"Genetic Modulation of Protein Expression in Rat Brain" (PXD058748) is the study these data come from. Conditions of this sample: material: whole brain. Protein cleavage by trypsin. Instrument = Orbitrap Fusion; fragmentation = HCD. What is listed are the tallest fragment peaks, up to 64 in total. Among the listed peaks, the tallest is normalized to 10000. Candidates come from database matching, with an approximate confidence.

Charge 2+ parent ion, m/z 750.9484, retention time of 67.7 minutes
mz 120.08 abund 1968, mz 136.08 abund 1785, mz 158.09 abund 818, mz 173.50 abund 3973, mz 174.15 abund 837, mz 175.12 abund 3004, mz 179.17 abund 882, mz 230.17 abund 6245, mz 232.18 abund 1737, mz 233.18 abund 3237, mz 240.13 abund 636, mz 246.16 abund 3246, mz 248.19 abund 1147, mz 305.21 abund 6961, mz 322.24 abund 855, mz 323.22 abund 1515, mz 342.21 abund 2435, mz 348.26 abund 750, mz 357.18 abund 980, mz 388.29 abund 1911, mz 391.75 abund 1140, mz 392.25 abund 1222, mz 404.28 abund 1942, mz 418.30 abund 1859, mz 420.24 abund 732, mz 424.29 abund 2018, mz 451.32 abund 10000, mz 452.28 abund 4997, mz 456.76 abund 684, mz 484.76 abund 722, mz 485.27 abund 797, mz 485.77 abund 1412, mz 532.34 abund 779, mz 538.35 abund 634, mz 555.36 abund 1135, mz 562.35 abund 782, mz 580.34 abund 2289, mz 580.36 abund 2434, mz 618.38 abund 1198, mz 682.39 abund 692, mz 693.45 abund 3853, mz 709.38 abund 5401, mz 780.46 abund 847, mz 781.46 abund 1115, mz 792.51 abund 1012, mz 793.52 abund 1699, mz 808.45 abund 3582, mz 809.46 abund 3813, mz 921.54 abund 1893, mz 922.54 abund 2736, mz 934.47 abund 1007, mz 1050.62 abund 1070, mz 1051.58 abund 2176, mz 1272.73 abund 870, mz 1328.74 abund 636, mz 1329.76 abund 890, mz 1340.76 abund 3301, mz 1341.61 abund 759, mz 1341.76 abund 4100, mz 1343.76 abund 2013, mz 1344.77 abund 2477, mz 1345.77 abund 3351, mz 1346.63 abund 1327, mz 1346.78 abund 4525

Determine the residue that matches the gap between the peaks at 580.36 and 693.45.
Here the gap is 113.09, a match for leucine or isoleucine (L/I) with its residue mass of 113.08.

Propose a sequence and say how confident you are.
[TMTpro]-FQEVLEK[TMTpro], very high, 98%

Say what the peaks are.
| m/z | ion |
|---|---|
| 451.32 | y1 |
| 305.21 | cleaved tag |
| 709.38 | b3 |
| 452.28 | b1 |
| 693.45 | y3 |
| 808.45 | b4 |
| 580.36 | y2 |
| 580.34 | b2 |
| 424.29 | a1 |
| 120.08 | Imm-F |
| 921.54 | b5 |
| 792.51 | y4 |
| 357.18 | internal QEV |
| 780.46 | a4 |
| 562.35 | y2-18 |

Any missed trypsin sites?
No missed sites.

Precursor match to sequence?
The mass error is -1.5 ppm, as the calculated m/z is 750.9495.

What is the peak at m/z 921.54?
Assignment for m/z 921.54: b5, i.e. the first 5 residues (FQEVL), charge 1+.

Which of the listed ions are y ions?
y1, y2, y3 and y4.